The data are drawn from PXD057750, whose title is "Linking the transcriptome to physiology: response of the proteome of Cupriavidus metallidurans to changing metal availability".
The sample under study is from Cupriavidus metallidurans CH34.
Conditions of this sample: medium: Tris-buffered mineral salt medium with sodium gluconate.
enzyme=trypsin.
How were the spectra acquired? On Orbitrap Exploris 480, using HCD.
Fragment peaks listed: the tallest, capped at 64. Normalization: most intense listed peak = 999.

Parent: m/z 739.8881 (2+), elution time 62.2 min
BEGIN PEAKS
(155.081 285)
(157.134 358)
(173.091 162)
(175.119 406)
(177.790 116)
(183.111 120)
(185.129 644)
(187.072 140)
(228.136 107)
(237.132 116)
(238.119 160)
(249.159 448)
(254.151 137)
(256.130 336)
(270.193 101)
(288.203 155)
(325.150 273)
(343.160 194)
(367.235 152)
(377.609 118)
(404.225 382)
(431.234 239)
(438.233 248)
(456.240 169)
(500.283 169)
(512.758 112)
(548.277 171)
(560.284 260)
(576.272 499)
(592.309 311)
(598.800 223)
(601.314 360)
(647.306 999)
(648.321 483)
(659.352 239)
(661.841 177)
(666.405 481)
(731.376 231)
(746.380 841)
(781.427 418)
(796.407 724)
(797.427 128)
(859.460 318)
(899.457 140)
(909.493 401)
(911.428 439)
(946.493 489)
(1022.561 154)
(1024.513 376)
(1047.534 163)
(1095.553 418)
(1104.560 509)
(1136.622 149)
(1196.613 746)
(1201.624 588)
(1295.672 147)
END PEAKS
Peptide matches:
  GVGENLQDHLQLR 99%
Precursor mass error: -1.4 ppm; Matched intensity: 18%; Cleavages seen: 8 of 12; From protein: Choline dehydrogenase, a flavoprotein (betA2, Q1LHI3); Location: 289-301; Measured neutral mass: 1477.762 Da; Stretches of unproven order: G1-V2, G3-E4, H9-Q11
What each peak is:
666.405	y5
781.427	y6
175.119	y1
909.493	y7
325.150	b4-H2O
731.376	precursor-NH3++
343.160	b4
661.841	y11++
288.203	y2
1022.561	y8
1136.622	y9
270.193	y2-H2O
Likely interfering peptide: LYPGTSLVAGDQTR (2+, m/z 739.39): y3 404.225, y5 576.272, y6 647.306, y7 746.380, y8 859.460, y9 946.493, y11 1104.560, y12 1201.624